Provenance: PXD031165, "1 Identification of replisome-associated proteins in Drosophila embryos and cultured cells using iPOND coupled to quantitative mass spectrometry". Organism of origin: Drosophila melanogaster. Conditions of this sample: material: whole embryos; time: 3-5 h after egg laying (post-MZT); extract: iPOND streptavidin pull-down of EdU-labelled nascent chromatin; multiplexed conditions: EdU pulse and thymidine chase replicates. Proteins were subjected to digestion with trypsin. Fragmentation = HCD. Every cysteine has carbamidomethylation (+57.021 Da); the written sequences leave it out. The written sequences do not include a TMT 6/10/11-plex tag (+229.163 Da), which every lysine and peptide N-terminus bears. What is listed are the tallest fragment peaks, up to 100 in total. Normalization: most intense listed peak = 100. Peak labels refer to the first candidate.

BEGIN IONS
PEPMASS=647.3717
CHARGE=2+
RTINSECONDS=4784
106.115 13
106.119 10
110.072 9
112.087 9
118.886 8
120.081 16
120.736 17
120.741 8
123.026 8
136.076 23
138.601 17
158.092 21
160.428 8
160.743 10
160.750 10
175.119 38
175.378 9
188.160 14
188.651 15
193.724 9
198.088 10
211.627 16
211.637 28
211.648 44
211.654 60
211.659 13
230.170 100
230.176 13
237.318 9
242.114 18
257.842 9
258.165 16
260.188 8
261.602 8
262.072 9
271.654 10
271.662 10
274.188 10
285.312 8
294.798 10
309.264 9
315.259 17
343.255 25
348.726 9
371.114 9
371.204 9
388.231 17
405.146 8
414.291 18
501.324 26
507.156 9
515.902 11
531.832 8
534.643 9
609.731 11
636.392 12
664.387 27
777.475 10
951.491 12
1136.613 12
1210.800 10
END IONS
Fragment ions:
y1	175.119
y2	274.188
y3	388.231
y8	951.491
b1	343.255
b2	414.291
b3	501.324
b4	664.387
b5	777.475
y1-17	158.092
y3-17	371.204
a1	315.259
a4	636.392
imm(R-17)	112.087
imm(Y)	136.076
intact tag	230.170
Candidate peptides:
1. LASYLENVR - 99%
Mods: only the fixed ones
Chemical formula: C55[13C]4H97N14[15N]O17
Explained intensity: 39%
Bond coverage: 8 of 8
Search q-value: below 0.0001
Observed mass: 1292.729 Da